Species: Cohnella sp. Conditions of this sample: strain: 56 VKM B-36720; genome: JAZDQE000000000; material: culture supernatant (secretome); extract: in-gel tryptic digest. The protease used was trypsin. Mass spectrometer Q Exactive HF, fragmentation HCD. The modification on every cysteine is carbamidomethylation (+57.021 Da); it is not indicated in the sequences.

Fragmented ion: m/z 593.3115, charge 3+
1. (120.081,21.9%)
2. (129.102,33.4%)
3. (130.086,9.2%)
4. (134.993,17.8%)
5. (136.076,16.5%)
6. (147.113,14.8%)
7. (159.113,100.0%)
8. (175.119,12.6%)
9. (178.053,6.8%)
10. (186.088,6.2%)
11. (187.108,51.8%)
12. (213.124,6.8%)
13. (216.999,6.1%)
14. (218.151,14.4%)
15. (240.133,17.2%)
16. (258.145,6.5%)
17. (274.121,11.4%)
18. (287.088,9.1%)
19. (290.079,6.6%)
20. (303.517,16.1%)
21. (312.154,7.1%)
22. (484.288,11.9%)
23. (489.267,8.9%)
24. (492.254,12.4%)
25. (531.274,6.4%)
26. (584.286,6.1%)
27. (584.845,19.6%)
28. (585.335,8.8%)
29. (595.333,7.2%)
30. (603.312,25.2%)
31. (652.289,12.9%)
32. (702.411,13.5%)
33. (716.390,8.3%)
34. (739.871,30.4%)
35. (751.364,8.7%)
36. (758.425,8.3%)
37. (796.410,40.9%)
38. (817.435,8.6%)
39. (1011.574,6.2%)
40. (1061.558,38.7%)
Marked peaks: 159.113 [a2], 187.108 [b2], 796.410 [y14++], 1061.558 [y10], 129.102 [y1-H2O], 739.871 [y13++], 603.312 [y6], 120.081 [imm F], 240.133 [internal-EK-H2O], 147.113 [y1], 218.151 [y2], 274.121 [internal-LC], 130.086 [y1-NH3], 489.267 [y5], 817.435 [y8], 716.390 [y7], 595.333 [y11++], 290.079 [internal-CE], 258.145 [internal-EK], 531.274 [y14+++], 186.088 [internal-NA]
Best match: SVLCEKPFTINAAEAK
Certainty: almost certain
Runners-up: none
PTMs: only the fixed ones
Elemental formula: C78H128N20O25S
Calculated mass: 1776.9080 Da
Share of listed intensity explained: 69%
Bonds covered: 10 of 15
Order taken from the database: S1-V2, C4-E5, P7-F8, A12-E14